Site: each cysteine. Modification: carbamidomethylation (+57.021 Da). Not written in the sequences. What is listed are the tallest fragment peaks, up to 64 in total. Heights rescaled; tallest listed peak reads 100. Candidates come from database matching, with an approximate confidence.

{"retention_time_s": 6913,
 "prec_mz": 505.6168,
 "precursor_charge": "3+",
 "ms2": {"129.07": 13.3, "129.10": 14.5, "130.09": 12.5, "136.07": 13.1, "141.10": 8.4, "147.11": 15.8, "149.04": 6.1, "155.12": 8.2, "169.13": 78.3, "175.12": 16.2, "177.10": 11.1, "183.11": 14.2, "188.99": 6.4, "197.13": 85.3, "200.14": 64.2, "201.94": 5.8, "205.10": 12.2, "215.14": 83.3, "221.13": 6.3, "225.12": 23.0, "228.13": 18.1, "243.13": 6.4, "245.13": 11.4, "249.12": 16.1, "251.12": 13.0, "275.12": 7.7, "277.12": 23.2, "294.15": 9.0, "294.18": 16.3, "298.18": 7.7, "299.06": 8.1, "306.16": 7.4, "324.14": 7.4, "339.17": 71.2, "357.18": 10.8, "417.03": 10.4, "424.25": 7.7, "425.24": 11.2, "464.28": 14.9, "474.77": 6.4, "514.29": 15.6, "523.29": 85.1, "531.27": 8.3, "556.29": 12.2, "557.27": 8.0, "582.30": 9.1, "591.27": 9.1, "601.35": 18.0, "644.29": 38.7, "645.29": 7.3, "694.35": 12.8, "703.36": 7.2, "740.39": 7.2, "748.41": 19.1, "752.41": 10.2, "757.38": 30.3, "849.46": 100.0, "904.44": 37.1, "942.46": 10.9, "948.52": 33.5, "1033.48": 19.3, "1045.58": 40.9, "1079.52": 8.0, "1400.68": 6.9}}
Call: EINIPVTFHGLFK
ID confidence: firm, 99%
Not ruled out: nothing close
Modified residues: none; Calculated mass: 1513.8293 Da; Mass error: -0.5 ppm; Backbone bonds with an ion: 10 of 12; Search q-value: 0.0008; Protein: Retinoid isomerohydrolase (RPE65, Q16518); Location: 519-531; Taxon: Homo sapiens; Observed mass: 1513.829 Da; Cleavage: one end was not made by the enzyme
Labelled peaks: 129.10 [y1-18], 130.09 [y1-17], 147.11 [y1], 169.13 [internal PV-28], 197.13 [internal PV], 200.14 [internal IN-28], 215.14 [a2], 221.13 [internal TF-28], 225.12 [b2-18], 228.13 [internal IN], 243.13 [b2], 249.12 [internal TF], 294.18 [y2], 339.17 [b3-18], 357.18 [b3], 425.24 [y7^2+], 464.28 [y4], 474.77 [y8^2+], 514.29 [y9-18^2+], 523.29 [y9^2+], 582.30 [internal PVTFH], 601.35 [y5], 748.41 [y6], 849.46 [y7], 948.52 [y8], 1045.58 [y9]

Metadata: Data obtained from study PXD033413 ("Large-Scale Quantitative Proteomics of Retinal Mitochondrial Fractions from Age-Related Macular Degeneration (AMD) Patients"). Origin (species): Homo sapiens. Experimental condition: material: retinal pigment epithelium, organelle-enriched fraction; clinical group: early AMD (Minnesota Grading System stage 2). Protein digestion was performed with trypsin. Tandem mass spectra were obtained on Orbitrap Fusion Lumos.